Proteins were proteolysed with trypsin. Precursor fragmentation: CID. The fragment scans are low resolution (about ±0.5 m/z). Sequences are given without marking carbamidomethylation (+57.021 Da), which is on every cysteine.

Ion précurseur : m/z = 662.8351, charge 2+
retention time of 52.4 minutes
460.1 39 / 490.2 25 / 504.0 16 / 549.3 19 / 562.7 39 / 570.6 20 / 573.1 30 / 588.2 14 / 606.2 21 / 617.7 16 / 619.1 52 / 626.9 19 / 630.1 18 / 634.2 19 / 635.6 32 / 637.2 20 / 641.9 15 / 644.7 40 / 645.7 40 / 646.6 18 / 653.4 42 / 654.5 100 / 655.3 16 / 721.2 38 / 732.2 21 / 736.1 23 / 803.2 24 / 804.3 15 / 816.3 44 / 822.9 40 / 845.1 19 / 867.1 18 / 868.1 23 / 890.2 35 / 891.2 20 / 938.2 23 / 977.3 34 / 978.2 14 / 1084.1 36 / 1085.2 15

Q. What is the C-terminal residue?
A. K, that is, lysine.

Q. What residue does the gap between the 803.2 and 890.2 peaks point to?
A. Subtraction gives 87.0, which matches the residue mass of serine (S) (87.0).

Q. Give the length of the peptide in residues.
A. 12 residues long.

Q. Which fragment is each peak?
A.
490.2	y4+
619.1	y5+ +E
732.2	y6+ +L
803.2	y7+ +A
890.2	y8+ +S
977.3	y9+ +S
570.6	y10++ +Y
504.0	b5-H2O+
653.4	precursor-H2O++
654.5	precursor-NH3++
804.3	y7+ M+1
891.2	y8+ M+1
978.2	y9+ M+1

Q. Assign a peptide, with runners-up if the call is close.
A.
- SPYSSALETLEK 99%

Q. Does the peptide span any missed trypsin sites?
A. It has none.

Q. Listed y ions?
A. y4, y5, y6, y7, y8, y9 and y10.

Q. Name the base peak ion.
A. m/z 654.5 is assigned as precursor-NH3++, that is, the whole peptide after loss of ammonia.

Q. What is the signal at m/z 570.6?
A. m/z 570.6 corresponds to y10++, i.e. the last 10 residues (YSSALETLEK), charge 2+.